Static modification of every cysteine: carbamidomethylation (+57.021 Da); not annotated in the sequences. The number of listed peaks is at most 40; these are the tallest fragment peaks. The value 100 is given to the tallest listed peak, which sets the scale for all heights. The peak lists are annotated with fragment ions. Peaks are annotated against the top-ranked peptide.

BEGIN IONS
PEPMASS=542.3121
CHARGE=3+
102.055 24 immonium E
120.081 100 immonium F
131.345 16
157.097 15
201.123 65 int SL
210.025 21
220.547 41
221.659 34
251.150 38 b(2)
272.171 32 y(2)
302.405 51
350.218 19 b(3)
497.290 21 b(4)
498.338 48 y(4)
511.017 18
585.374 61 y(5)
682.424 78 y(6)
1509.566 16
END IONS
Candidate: LHVFLFGEPSLLPR [secure]
Theoretical neutral mass: 1623.9137 Da
Precursor error: +0.5 ppm
Explained intensity: 70%
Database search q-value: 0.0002
Observed mass: 1623.914 Da

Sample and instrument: Proteolysis was carried out with trypsin. The peptides were measured on Orbitrap Fusion. Peaks come from MaxQuant's processed lists, in which most multiply charged fragments are given as 1+.